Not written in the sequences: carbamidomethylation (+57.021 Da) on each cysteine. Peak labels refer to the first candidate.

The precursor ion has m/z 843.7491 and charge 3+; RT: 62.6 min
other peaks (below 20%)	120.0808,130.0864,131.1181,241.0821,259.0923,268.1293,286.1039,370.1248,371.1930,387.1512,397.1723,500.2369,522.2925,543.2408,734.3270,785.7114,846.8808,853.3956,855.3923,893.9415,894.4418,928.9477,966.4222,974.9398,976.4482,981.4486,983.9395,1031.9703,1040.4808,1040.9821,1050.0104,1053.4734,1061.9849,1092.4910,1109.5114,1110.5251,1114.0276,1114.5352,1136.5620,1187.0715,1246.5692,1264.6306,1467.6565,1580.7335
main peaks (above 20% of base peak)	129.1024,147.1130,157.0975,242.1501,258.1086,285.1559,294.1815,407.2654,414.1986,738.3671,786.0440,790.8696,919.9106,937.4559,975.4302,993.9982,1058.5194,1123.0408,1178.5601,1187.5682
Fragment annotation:
147.11 → y1 +K
294.18 → y2 +F
407.27 → y3 +L
522.29 → y4 +D
738.37 → y6 +SE
853.40 → y7 +D
981.45 → y8 +Q
1109.51 → y9 +Q
1246.57 → y10 +H
893.94 → y15++
937.46 → y16++ +S
994.00 → y17++ +L
1058.52 → y18++ +E
1123.04 → y19++ +E
1187.07 → y20++ +Q
157.10 → b1 +[Carbamyl]-I
285.16 → b2 +Q
414.20 → b3 +E
543.24 → b4 +E
1061.98 → b18++
130.09 → y1-NH3
1092.49 → y9-NH3
928.95 → y16-NH3++
1050.01 → y18-NH3++
1114.03 → y19-H2O++
1114.54 → y19-NH3++
1178.56 → y20-NH3++
268.13 → b2-NH3
397.17 → b3-NH3
1053.47 → b18-NH3++
129.10 → a1
241.08 → int(EE-H2O)
258.11 → int(QE)
259.09 → int(EE)
387.15 → int(QEE)
500.24 → int(QEEL)
120.08 → immonium F
894.44 → y15++ M+1
1187.57 → y20++ M+1
Matches: {"[Carbamyl]-IQEELSALRAEHQQDSEDLFK": "very strong"}
Mods: carbamylation on the N-terminus | Molecular formula: C107H169N31O40 | Source protein: SUN domain-containing protein 2 (SUN2, Q9UH99) | Measured neutral mass: 2528.225 Da | Residues the ladder does not order: A7-E11, S16-E17

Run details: Source organism: Homo sapiens. Experimental condition: clinical group: histologically normal; time: adult; material: natural killer cells; extract: basic reversed-phase peptide fractionation; method: basic reversed-phase fractionation, LTQ Orbitrap Elite; fraction: 14. Peptides were produced with trypsin as the protease. These are HCD spectra.